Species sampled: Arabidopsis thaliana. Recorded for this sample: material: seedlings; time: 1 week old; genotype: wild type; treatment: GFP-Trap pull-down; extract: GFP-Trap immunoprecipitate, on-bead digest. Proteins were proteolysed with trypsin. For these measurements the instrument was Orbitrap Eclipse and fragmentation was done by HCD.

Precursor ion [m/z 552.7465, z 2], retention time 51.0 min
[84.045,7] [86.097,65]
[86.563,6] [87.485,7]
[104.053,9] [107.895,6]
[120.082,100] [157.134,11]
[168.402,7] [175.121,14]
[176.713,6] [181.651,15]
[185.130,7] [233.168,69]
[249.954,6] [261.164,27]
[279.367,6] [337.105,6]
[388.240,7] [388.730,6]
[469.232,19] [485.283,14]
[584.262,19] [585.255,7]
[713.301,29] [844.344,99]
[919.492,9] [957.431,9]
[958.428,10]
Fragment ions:
* 175.121 = y1 +R
* 469.232 = y3 +MY
* 584.262 = y4 +D
* 713.301 = y5 +E
* 844.344 = y6 +M
* 957.431 = y7 +L
* 261.164 = b2 +FL
* 233.168 = a2
* 84.045 = imm. E-H2O
* 86.097 = imm. L/I
* 104.053 = imm. M
* 120.082 = imm. F
* 958.428 = y7 isotope
Top candidate: FLMEDMYR
P(correct): 99%
Precursor error: +0.4 ppm; Share of listed intensity explained: 79%; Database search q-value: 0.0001